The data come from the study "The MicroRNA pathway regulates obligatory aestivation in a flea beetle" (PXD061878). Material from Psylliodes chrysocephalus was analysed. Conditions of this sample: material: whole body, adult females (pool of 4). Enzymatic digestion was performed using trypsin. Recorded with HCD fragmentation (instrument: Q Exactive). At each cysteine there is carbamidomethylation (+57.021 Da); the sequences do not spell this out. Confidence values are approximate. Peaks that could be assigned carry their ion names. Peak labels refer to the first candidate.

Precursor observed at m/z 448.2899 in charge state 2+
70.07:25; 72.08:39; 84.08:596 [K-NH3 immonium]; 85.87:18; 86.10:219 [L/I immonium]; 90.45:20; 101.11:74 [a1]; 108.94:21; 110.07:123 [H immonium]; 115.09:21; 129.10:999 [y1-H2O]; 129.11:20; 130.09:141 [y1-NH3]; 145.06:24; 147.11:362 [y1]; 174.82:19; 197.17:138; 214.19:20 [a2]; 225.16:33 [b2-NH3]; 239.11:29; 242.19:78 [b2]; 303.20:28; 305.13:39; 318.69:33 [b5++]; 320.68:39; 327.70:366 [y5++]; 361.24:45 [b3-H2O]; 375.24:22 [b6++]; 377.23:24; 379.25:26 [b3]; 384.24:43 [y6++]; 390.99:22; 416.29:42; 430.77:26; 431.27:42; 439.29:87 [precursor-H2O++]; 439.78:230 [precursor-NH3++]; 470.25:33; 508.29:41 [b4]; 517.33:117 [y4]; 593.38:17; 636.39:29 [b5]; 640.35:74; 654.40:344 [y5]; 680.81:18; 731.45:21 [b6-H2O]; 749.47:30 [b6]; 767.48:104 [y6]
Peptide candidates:
#1 KLHEKIK | near certain, 99%
Mods: none
Theoretical neutral mass: 894.5651 Da
Matched intensity: 84%
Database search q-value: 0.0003
Source protein: SAM domain-containing protein (PSYICH_LOCUS15319, A0A9P0DEH4)
Position in protein: 410-416
Order taken from the database: none